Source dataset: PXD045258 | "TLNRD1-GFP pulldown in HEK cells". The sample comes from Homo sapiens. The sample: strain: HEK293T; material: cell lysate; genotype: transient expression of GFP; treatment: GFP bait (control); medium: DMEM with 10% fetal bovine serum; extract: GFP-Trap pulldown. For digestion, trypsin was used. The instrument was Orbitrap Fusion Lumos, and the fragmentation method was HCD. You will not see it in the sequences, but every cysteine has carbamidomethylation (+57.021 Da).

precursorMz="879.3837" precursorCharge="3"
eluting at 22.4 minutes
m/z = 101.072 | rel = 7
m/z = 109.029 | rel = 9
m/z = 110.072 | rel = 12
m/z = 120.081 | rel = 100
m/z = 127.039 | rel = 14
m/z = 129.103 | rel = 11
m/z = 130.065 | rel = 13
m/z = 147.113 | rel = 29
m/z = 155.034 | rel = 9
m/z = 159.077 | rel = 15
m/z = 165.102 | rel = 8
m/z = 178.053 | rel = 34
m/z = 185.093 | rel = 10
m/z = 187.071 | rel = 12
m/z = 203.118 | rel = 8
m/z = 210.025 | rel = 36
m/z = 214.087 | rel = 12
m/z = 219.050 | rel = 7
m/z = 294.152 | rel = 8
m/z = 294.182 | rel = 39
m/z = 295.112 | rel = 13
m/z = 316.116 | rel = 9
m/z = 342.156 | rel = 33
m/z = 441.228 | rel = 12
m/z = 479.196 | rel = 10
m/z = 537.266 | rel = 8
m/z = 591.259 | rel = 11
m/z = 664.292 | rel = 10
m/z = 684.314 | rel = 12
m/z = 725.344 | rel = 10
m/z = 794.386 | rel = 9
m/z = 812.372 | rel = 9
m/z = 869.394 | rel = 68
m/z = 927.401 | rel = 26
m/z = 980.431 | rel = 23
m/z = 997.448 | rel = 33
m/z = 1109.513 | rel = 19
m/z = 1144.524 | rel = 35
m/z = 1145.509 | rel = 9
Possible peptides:
1) FGHVDQENSPSFM(ox)FQGSSNTEFK - 0.99
Mods: oxidation on M13; Formula: C115H162N30O40S; Precursor error: +0.3 ppm; Intensity explained: 67%; Bonds covered: 11 of 22; From protein: E3 SUMO-protein ligase RanBP2 (RANBP2, P49792); Protein positions: 1861-1883; Protein's organism: Homo sapiens; Order not fixed by the main ion series: F1-H3, D5-Q6, E7-N8, S9-M13, S18-E21
Labelled peaks: 147.113: y1, 294.182: y2, 725.344: y6, 812.372: y7, 869.394: y8, 997.448: y9, 1144.524: y10, 342.156: b3, 441.228: b4, 684.314: b6, 927.401: b8, 129.103: y1-H2O, 980.431: y9-NH3, 664.292: b12-H2O++, 185.093: int SP, 295.112: int FM(ox), 479.196: int PSFM(ox), 101.072: imm(Q), 110.072: imm(H), 120.081: imm(F)